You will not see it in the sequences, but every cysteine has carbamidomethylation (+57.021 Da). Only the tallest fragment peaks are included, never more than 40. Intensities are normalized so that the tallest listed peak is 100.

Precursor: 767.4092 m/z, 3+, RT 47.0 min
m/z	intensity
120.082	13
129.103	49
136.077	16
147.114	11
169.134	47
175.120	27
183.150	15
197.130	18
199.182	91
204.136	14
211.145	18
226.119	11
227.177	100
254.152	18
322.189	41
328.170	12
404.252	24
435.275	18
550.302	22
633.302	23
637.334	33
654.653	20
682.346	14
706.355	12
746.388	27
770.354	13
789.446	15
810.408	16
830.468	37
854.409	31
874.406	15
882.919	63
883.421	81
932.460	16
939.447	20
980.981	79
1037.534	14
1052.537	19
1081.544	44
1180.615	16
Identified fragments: y15 2+ 854.409, y16 2+ +G 882.919, y17 2+ +V 932.460, y18 2+ +P 980.981, b2 +LI 227.177, y16-NH3 2+ 874.406, a2 199.182, int. GPA 226.119, int. PVG 254.152, Imm-Y 136.077, y16 2+ 13C 883.421
Putative IDs:
1. LILPVGPAGGNQM[+15.9949]LEQYDKLQ (strong, 90%)
Modifications: oxidation on M13
Formula: C102H166N26O32S
Calculated monoisotopic mass: 2299.1882 Da
Precursor error: +7.6 ppm
Bonds covered: 5 of 20
Source protein: Protein-L-isoaspartate(D-aspartate) O-methyltransferase (PCMT1, P22061)
Organism: Homo sapiens
Residues whose order the peaks leave open: P7-Q21

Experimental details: The sample is from Homo sapiens. Spectra were acquired by HCD fragmentation.